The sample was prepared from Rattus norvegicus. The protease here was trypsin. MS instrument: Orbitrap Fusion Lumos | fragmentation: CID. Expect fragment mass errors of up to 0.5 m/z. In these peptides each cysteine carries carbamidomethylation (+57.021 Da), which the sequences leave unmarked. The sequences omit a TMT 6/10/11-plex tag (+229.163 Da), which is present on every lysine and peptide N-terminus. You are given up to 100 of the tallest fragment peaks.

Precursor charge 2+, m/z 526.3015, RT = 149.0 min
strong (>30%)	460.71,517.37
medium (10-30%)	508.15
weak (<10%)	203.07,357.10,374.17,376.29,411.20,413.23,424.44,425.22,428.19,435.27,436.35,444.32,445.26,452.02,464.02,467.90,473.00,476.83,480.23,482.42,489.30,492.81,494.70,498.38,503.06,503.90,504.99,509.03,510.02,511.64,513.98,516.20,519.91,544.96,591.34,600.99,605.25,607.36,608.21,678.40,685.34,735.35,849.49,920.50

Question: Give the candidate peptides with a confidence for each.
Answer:
- TIYAGNAL [99%]

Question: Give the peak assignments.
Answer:
517.37  precursor-18(2+)
849.49  b6
678.40  b4
444.32  b2
607.36  b3
920.50  b7
428.19  y5-17
357.10  y4-17

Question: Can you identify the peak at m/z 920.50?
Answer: At m/z 920.50: b7, corresponding to the first 7 residues (TIYAGNA), charge 1+.

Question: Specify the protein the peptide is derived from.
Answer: Electron transfer flavoprotein subunit alpha, mitochondrial (Etfa, P13803), residues 147 to 154.

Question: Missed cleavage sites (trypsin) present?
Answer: No, none.